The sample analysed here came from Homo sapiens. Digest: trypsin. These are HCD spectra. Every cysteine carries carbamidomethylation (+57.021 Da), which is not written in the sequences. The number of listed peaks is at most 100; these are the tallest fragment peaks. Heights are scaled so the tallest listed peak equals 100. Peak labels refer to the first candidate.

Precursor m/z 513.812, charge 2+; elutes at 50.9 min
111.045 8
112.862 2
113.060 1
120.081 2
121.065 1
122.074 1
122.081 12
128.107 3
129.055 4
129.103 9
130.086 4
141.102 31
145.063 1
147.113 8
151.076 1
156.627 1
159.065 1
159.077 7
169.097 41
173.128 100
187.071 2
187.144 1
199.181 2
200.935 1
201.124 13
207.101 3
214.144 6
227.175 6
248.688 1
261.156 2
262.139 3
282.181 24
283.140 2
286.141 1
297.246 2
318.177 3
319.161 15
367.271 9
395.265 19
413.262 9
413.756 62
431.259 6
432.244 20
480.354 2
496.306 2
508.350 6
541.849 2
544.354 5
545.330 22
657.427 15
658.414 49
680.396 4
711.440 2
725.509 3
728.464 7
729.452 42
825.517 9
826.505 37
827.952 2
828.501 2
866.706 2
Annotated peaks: {"129.103": "y1-H2O", "130.086": "y1-NH3", "141.102": "PA-CO internal", "147.113": "y1", "169.097": "PA internal", "173.128": "a2", "199.181": "LL-CO internal", "201.124": "b2", "227.175": "LL internal", "262.139": "y2", "282.181": "IPA internal", "286.141": "LGN(deam) internal", "319.161": "y3", "395.265": "IPAL internal", "413.756": "y8++", "432.244": "y4", "508.350": "PALLL internal", "545.330": "y5", "658.414": "y6", "729.452": "y7", "826.505": "y8"}
Proposed peptide: SIPALLLGN(deam)K
How sure: 0.99
Chemical formula: C47H83N11O14; Bonds covered: 8 of 9; From protein: Ras-like protein family member 12 (RASL12, Q9NYN1); Residues: 126-135